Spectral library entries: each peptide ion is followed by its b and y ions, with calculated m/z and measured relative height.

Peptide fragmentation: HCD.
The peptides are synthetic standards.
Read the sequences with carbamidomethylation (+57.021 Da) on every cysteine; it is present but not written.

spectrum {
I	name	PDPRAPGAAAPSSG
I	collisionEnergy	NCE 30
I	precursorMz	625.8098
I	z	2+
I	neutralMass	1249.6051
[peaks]
Ion at 163.07, int. 4 y2
Ion at 213.09, int. 8 b2
Ion at 347.16, int. 100 y4
Ion at 381.70, int. 4 b8 2+
Ion at 417.22, int. 14 b9 2+
Ion at 418.19, int. 10 y5
Ion at 452.74, int. 14 b10 2+
Ion at 501.26, int. 13 b11 2+
Ion at 519.77, int. 10 y12 2+
Ion at 544.78, int. 5 b12 2+
Ion at 714.34, int. 5 y9
Ion at 762.39, int. 6 b8
Ion at 833.43, int. 10 b9
Ion at 904.46, int. 59 b10
Ion at 1038.53, int. 11 y12
}

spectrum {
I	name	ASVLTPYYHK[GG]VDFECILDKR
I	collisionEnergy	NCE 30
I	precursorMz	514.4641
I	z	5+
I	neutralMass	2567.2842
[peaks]
Ion at 152.11, int. 3 y2 2+
Ion at 159.08, int. 19 b2
Ion at 175.12, int. 11 y1
Ion at 258.14, int. 8 b3
Ion at 303.21, int. 51 y2
Ion at 371.23, int. 6 b4
Ion at 402.72, int. 7 y6 2+
Ion at 418.24, int. 12 y3
Ion at 467.24, int. 5 y7 2+
Ion at 472.28, int. 2 b5
Ion at 531.32, int. 24 y4
Ion at 540.78, int. 14 y8 2+
Ion at 558.62, int. 11 y12 3+
Ion at 598.29, int. 11 y9 2+
Ion at 612.97, int. 13 y13 3+
Ion at 644.41, int. 13 y5
Ion at 647.83, int. 10 y10 2+
Ion at 667.33, int. 23 y14 3+
Ion at 699.68, int. 100 y15 3+
Ion at 733.36, int. 27 y16 3+
Ion at 768.90, int. 8 y11 2+
Ion at 771.06, int. 4 y17 3+
Ion at 804.44, int. 16 y6
Ion at 837.43, int. 11 y12 2+
Ion at 918.96, int. 12 y13 2+
Ion at 933.48, int. 6 y7
Ion at 1000.49, int. 5 y14 2+
Ion at 1049.01, int. 11 y15 2+
Ion at 1080.55, int. 4 y8
Ion at 1195.58, int. 4 y9
}

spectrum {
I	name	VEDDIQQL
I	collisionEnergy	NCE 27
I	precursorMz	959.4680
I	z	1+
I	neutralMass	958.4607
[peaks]
Ion at 229.12, int. 33 b2
Ion at 344.15, int. 27 b3
Ion at 388.22, int. 48 y3
Ion at 459.17, int. 100 b4
Ion at 572.26, int. 65 b5
Ion at 700.31, int. 48 b6
Ion at 828.37, int. 31 b7
}

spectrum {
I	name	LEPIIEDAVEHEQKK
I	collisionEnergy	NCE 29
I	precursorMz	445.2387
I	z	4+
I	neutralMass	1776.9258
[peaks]
Ion at 147.11, int. 28 y1
Ion at 243.13, int. 47 b2
Ion at 275.21, int. 7 y2
Ion at 335.19, int. 11 y5 2+
Ion at 340.19, int. 42 b3
Ion at 399.71, int. 20 y6 2+
Ion at 403.27, int. 7 y3
Ion at 442.56, int. 1 y11 3+
Ion at 449.24, int. 39 y7 2+
Ion at 453.27, int. 64 b4
Ion at 484.76, int. 58 y8 2+
Ion at 512.61, int. 24 y13 3+
Ion at 532.31, int. 11 y4
Ion at 542.28, int. 100 y9 2+
Ion at 566.35, int. 25 b5
Ion at 606.80, int. 87 y10 2+
Ion at 663.34, int. 27 y11 2+
Ion at 669.37, int. 25 y5
Ion at 719.88, int. 7 y12 2+
Ion at 798.41, int. 31 y6
Ion at 897.48, int. 8 y7
Ion at 968.52, int. 2 y8
Ion at 1083.54, int. 2 y9
}

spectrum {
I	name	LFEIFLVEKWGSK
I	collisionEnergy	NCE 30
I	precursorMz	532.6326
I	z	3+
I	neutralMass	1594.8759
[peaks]
Ion at 147.11, int. 12 y1
Ion at 234.14, int. 5 y2
Ion at 261.16, int. 60 b2
Ion at 291.17, int. 11 y3
Ion at 390.20, int. 40 b3
Ion at 417.23, int. 8 y7 2+
Ion at 473.77, int. 16 y8 2+
Ion at 477.25, int. 18 y4
Ion at 503.29, int. 10 b4
Ion at 547.31, int. 57 y9 2+
Ion at 603.85, int. 33 y10 2+
Ion at 605.34, int. 19 y5
Ion at 650.35, int. 9 b5
Ion at 668.37, int. 100 y11 2+
Ion at 734.38, int. 49 y6
Ion at 741.90, int. 69 y12 2+
Ion at 833.45, int. 71 y7
Ion at 946.54, int. 47 y8
Ion at 1093.60, int. 48 y9
Ion at 1206.69, int. 7 y10
}

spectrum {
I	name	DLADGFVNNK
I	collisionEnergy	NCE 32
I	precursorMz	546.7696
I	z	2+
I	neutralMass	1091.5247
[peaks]
Ion at 147.11, int. 3 y1
Ion at 229.12, int. 100 b2
Ion at 261.16, int. 15 y2
Ion at 300.16, int. 13 b3
Ion at 375.20, int. 40 y3
Ion at 415.18, int. 3 b4
Ion at 472.20, int. 2 b5
Ion at 474.27, int. 28 y4
Ion at 619.27, int. 2 b6
Ion at 621.34, int. 11 y5
Ion at 678.36, int. 55 y6
Ion at 793.38, int. 63 y7
Ion at 864.42, int. 98 y8
}

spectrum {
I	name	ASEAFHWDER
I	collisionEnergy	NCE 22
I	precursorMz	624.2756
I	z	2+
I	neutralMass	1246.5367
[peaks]
Ion at 159.08, int. 6 b2
Ion at 175.12, int. 9 y1
Ion at 288.12, int. 7 b3
Ion at 304.16, int. 100 y2
Ion at 359.16, int. 14 b4
Ion at 371.67, int. 6 y5 2+
Ion at 419.19, int. 7 y3
Ion at 445.20, int. 6 y6 2+
Ion at 480.72, int. 15 y7 2+
Ion at 506.22, int. 6 b5
Ion at 545.24, int. 19 y8 2+
Ion at 588.76, int. 12 y9 2+
Ion at 605.27, int. 24 y4
Ion at 643.28, int. 18 b6
Ion at 742.33, int. 36 y5
Ion at 829.36, int. 5 b7
Ion at 889.40, int. 18 y6
Ion at 944.39, int. 75 b8
Ion at 960.43, int. 10 y7
Ion at 1073.43, int. 7 b9
Ion at 1089.47, int. 4 y8
}

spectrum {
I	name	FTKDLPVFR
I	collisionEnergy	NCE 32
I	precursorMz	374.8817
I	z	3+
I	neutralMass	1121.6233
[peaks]
Ion at 175.12, int. 63 y1
Ion at 246.63, int. 4 b4 2+
Ion at 249.12, int. 7 b2
Ion at 259.66, int. 24 y4 2+
Ion at 322.19, int. 100 y2
Ion at 351.69, int. 1 b6 2+
Ion at 377.22, int. 4 b3
Ion at 421.26, int. 93 y3
Ion at 437.76, int. 2 y7 2+
Ion at 492.25, int. 31 b4
Ion at 518.31, int. 74 y4
Ion at 605.33, int. 18 b5
Ion at 631.39, int. 14 y5
Ion at 746.42, int. 16 y6
}

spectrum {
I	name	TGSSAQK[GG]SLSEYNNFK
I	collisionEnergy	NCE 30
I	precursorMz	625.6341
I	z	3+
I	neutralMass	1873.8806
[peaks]
Ion at 147.11, int. 9 y1
Ion at 159.08, int. 32 b2
Ion at 246.11, int. 9 b3
Ion at 294.18, int. 5 y2
Ion at 333.14, int. 3 b4
Ion at 404.18, int. 7 b5
Ion at 408.22, int. 10 y3
Ion at 487.75, int. 3 b9 2+
Ion at 522.27, int. 20 y4
Ion at 532.24, int. 8 b6
Ion at 672.33, int. 9 y10 2+
Ion at 685.33, int. 39 y5
Ion at 736.36, int. 5 y11 2+
Ion at 771.88, int. 3 y12 2+
Ion at 774.37, int. 6 b7
Ion at 814.37, int. 29 y6
Ion at 858.91, int. 9 y14 2+
Ion at 861.41, int. 9 b8
Ion at 887.42, int. 7 y15 2+
Ion at 901.41, int. 100 y7
Ion at 974.49, int. 5 b9
Ion at 1014.49, int. 19 y8
Ion at 1101.52, int. 29 y9
Ion at 1343.66, int. 5 y10
}

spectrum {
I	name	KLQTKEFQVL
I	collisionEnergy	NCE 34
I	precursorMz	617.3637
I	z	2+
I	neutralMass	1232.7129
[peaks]
Ion at 132.10, int. 36 y1
Ion at 231.17, int. 55 y2
Ion at 242.19, int. 100 b2
Ion at 364.72, int. 18 b6 2+
Ion at 370.24, int. 64 b3
Ion at 438.25, int. 27 b7 2+
Ion at 471.29, int. 45 b4
Ion at 502.28, int. 36 b8 2+
Ion at 551.82, int. 36 b9 2+
Ion at 599.39, int. 27 b5
Ion at 728.43, int. 18 b6
Ion at 763.43, int. 18 y6
Ion at 864.48, int. 27 y7
Ion at 875.50, int. 64 b7
Ion at 992.54, int. 27 y8
Ion at 1003.56, int. 73 b8
Ion at 1105.63, int. 36 y9
}

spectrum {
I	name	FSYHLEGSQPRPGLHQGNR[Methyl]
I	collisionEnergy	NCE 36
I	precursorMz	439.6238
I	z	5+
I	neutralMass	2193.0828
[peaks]
Ion at 189.13, int. 25 y1
Ion at 235.11, int. 3 b2
Ion at 313.16, int. 18 y5 2+
Ion at 360.20, int. 51 y3
Ion at 446.74, int. 12 y8 2+
Ion at 473.25, int. 10 y13 3+
Ion at 488.26, int. 56 y4
Ion at 516.27, int. 4 y14 3+
Ion at 573.32, int. 83 y10 2+
Ion at 625.32, int. 10 y5
Ion at 637.35, int. 11 y11 2+
Ion at 680.86, int. 17 y12 2+
Ion at 709.37, int. 97 y13 2+
Ion at 773.90, int. 100 y14 2+
Ion at 830.44, int. 21 y15 2+
Ion at 892.47, int. 20 y8
}